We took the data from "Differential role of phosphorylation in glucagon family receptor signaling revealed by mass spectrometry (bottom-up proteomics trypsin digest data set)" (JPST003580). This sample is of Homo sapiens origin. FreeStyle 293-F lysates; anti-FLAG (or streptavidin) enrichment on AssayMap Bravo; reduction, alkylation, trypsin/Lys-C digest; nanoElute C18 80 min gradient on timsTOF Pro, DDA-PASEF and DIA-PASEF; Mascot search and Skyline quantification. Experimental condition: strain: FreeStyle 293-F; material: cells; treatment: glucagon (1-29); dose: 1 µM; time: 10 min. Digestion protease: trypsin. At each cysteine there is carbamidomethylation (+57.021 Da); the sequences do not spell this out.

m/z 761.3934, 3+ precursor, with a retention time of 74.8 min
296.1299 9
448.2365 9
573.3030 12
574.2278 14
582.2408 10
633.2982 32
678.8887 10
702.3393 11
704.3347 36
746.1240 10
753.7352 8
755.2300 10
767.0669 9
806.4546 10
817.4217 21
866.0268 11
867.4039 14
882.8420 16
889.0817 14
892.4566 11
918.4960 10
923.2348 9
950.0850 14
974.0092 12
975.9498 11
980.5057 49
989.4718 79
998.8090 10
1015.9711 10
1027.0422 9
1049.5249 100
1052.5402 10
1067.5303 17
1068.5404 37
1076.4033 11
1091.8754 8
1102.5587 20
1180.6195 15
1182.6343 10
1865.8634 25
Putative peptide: KIDFSEFLSLLGDIAADYHK (confidence 90%)
Modifications: none
Elemental formula: C106H160N24O32
Explained intensity: 57%
Bonds covered: 8 of 19
From protein: Protein S100-A7A (S100A7A, Q86SG5)
Ions assigned: 633.30 is y5+, 704.33 is y6+, 817.42 is y7+, 989.47 is y9+, 1102.56 is y10+, 980.51 is b8+, 1067.53 is b9+, 1180.62 is b10+, 1068.54 is b19++, 573.30 is b5-H2O+, 702.34 is b6-H2O+, 1049.52 is b9-H2O+